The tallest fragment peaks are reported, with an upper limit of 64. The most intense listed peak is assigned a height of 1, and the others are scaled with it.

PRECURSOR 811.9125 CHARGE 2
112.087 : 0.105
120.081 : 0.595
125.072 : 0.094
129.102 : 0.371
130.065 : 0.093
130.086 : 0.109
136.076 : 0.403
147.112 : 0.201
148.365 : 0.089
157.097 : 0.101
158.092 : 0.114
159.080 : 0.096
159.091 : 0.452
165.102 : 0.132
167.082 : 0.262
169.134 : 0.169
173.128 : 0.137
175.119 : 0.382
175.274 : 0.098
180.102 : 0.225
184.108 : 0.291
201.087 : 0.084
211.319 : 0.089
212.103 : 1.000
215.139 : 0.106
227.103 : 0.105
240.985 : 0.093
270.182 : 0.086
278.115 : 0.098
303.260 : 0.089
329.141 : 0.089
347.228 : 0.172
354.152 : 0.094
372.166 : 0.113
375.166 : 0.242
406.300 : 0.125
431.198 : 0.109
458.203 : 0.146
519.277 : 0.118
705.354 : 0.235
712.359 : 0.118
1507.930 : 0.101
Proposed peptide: PNYTLISEWGDSLK, fairly confident
PTMs: none; Chemical formula: C74H111N17O24; Theoretical neutral mass: 1621.7988 Da; Intensity explained: 50%; Source protein: Flagellar associated protein (CHLRE_16g654150v5, A0A2K3CT22); Neutral mass: 1621.810 Da; Termini: one end was not made by the enzyme
Ions assigned: y1 (147.112); y3 (347.228); y5 (519.277); y6 (705.354); b2 (212.103); b3 (375.166); y1-H2O (129.102); y1-NH3 (130.086); b4-H2O (458.203); a2 (184.108); internal TL (215.139); internal NY (278.115); imm Y (136.076); imm W (159.091)

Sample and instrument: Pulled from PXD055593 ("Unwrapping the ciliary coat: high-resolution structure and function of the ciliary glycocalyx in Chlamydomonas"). Sample origin: Chlamydomonas reinhardtii. Conditions of this sample: strain: M32; genotype: wild type; material: isolated cilia. The proteins had been digested by trypsin. Mass spectrometer: Q Exactive HF. Fragmentation method: HCD.